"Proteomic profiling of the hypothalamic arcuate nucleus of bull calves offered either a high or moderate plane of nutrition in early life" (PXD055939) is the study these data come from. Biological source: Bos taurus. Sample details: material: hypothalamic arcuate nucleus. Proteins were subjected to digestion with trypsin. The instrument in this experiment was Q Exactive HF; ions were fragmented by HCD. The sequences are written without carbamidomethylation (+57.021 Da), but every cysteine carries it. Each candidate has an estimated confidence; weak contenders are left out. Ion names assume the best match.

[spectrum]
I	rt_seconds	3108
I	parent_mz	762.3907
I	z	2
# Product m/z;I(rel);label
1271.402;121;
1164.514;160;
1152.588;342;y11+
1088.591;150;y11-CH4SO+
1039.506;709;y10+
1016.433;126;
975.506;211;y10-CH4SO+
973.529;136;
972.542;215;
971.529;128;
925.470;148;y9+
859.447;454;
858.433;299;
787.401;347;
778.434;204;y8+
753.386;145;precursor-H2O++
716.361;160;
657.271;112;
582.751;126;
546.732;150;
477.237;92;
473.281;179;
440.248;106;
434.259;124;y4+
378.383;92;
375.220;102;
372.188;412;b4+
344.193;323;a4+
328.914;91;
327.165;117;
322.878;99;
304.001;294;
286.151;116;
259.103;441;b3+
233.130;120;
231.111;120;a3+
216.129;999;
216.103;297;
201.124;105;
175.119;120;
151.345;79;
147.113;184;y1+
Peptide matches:
- SGNIINM[+15.9949]SSVASSIK, secure
Mods: oxidation on M7 | Molecular formula: C62H110N18O24S | Calculated mass: 1522.7661 Da | Mass error: +0.5 ppm | Matched intensity: 39% | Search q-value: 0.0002 | Protein match: Dehydrogenase/reductase SDR family member 6 (BDH2, Q3T046) | Species: Bos taurus | Measured neutral mass: 1522.767 Da